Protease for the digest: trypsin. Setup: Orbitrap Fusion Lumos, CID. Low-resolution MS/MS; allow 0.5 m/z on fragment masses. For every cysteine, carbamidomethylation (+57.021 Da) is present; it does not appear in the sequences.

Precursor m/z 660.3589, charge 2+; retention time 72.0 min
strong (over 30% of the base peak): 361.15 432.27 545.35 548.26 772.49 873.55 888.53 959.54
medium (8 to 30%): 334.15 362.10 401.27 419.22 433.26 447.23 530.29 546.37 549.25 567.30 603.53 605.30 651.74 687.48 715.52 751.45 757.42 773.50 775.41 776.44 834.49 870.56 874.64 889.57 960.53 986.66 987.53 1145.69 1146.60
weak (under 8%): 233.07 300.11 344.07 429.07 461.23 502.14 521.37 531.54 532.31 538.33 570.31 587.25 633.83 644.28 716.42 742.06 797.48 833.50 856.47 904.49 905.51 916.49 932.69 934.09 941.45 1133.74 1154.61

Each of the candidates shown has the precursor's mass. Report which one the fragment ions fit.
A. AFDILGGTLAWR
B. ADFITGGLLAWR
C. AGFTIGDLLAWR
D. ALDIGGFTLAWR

The answer is B.

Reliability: 99%
Peaks accounted for:
- y8, 873.55
- y7, 772.49
- y3, 432.27
- y2, 361.15
- y4, 545.35
- b9, 888.53
- b10, 959.54
- b5, 548.26
- b3, 334.15
- b8, 775.41
- y8 iso1, 874.64
- y7 iso1, 773.50
- b4, 447.23
- y6, 715.52
- b5-H2O, 530.29
- a4, 419.22
- b6, 605.30
- b10 iso1, 960.53
- y3 iso1, 433.26
- b9 iso1, 889.57
- y9, 986.66
- b8-H2O, 757.42
- b11, 1145.69
- y10(2+), 567.30
- b8 iso1, 776.44
- y4 iso1, 546.37
- y2 iso1, 362.10
- b9-H2O, 870.56
- b11 iso1, 1146.60
- b5 iso1, 549.25
- y6 iso1, 716.42
- b10-H2O, 941.45
- y8-NH3, 856.47
- b6-H2O, 587.25
- b7-H2O, 644.28
- y10, 1133.74